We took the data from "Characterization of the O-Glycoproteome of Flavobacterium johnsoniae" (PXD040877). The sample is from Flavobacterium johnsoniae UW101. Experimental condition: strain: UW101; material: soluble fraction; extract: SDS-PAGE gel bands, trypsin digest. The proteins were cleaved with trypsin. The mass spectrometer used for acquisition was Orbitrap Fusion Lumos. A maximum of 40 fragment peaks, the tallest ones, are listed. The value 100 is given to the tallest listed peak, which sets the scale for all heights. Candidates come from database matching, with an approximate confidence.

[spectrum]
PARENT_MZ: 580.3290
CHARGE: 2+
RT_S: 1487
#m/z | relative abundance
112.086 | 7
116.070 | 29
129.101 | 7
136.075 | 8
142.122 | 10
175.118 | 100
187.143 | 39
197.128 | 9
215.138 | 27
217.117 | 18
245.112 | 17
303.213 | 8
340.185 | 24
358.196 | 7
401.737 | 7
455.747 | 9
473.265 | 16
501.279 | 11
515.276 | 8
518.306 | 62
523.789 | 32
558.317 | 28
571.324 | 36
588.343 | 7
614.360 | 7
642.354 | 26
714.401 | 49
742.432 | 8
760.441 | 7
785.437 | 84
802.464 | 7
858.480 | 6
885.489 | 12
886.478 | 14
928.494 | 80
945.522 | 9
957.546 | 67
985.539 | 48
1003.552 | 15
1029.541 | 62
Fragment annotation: {"175.118": "y1+", "785.437": "y7-NH3+", "928.494": "y8-NH3+", "957.546": "a9+", "518.306": "y4+", "1029.541": "y9-NH3+", "714.401": "y6-NH3+", "985.539": "b9+", "187.143": "a2+", "571.324": "precursor-H2O++", "523.789": "y9++", "215.138": "b2+", "642.354": "b6+", "340.185": "b3-H2O+", "217.117": "TE[+14.0157]-CO internal", "245.112": "TE[+14.0157] internal", "473.265": "y8++", "886.478": "b8+", "501.279": "y4-NH3+", "197.128": "b2-H2O+", "945.522": "y8+", "515.276": "y9-NH3++", "614.360": "a6+", "802.464": "y7+", "401.737": "y7++", "112.086": "R-NH3 immonium", "358.196": "b3+", "858.480": "a8+"}
Proposed peptide: ITE[+14.0157]AGRPFVR (fairly high)
Chemical formula: C52H86N16O14 | Error: -6.5 ppm | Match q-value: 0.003 | Organism: Flavobacterium johnsoniae